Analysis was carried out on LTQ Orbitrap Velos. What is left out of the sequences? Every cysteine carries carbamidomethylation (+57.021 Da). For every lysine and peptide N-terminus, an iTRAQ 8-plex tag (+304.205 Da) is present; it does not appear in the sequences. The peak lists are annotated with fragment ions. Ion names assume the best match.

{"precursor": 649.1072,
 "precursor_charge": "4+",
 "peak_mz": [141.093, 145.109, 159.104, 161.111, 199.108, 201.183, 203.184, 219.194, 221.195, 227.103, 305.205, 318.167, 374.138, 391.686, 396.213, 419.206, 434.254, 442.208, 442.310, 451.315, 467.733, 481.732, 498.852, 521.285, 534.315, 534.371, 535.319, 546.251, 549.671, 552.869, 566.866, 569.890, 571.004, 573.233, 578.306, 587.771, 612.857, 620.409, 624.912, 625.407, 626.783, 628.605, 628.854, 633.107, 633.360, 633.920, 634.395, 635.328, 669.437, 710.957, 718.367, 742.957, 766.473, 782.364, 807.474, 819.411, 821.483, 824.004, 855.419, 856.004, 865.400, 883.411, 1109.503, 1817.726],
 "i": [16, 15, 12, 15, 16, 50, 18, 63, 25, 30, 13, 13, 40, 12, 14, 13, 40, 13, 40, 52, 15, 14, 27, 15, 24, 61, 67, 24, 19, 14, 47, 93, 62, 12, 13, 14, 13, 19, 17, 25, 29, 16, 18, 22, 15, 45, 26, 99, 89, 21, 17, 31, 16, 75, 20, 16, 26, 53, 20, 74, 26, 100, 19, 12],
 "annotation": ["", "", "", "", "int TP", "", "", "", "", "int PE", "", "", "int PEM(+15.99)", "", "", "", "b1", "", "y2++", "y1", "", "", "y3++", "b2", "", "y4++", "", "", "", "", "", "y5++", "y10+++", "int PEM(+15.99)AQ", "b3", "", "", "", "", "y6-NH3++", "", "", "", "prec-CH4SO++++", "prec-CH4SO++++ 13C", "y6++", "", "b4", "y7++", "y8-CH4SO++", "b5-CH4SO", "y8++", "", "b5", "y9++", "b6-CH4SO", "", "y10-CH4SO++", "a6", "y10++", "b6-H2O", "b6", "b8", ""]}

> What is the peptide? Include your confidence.
ESGGM(+15.99)TPEM(+15.99)AQAAIKK
Match probability: 99%

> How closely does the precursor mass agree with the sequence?
Error -0.9 ppm vs. calculated m/z 649.1078.

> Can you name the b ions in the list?
b1, b2, b3, b4, b5, b6 and b8.

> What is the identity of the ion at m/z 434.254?
The peak at m/z 434.254 comes from b1, that is, the first residue (E), charge 1+.